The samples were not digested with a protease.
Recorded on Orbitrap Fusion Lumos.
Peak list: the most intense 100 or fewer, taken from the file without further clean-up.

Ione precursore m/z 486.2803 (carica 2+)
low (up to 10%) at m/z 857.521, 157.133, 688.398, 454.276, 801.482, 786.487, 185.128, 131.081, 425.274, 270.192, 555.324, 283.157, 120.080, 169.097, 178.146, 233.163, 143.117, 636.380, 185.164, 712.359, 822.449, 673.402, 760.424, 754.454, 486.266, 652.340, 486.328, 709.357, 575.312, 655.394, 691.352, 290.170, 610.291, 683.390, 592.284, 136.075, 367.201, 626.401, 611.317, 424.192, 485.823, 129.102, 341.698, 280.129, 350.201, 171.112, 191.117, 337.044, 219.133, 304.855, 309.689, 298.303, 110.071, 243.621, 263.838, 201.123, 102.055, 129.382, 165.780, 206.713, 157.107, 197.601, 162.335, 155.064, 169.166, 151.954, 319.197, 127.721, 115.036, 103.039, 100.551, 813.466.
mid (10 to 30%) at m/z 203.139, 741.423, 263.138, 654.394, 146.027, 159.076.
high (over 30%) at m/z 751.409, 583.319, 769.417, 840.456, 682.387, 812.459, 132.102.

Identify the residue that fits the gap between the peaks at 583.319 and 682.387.
Between the peaks lies a gap of 99.068, matching valine (V), for which the residue mass is 99.068.

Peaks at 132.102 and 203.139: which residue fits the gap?
The peaks are 71.037 apart, matching alanine (A) with residue mass 71.037.

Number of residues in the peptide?
9 amino acid residues.

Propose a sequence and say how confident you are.
RLPSEVSAL
Chance of being right: 99%

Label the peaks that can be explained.
m/z 132.102: y(1)
m/z 203.139: y(2)
m/z 290.170: y(3)
m/z 270.192: b(2)
m/z 454.276: b(4)
m/z 583.319: b(5)
m/z 682.387: b(6)
m/z 341.698: b(6)^2+
m/z 769.417: b(7)
m/z 840.456: b(8)
m/z 185.128: y(2)-18
m/z 283.157: b(5)-18^2+
m/z 751.409: b(7)-18
m/z 822.449: b(8)-18
m/z 555.324: a(5)
m/z 654.394: a(6)
m/z 741.423: a(7)
m/z 812.459: a(8)
m/z 131.081: internal-SA-28
m/z 159.076: internal-SA
m/z 102.055: imm E
m/z 655.394: a(6) iso1
m/z 683.390: b(6) iso1
m/z 813.466: a(8) iso1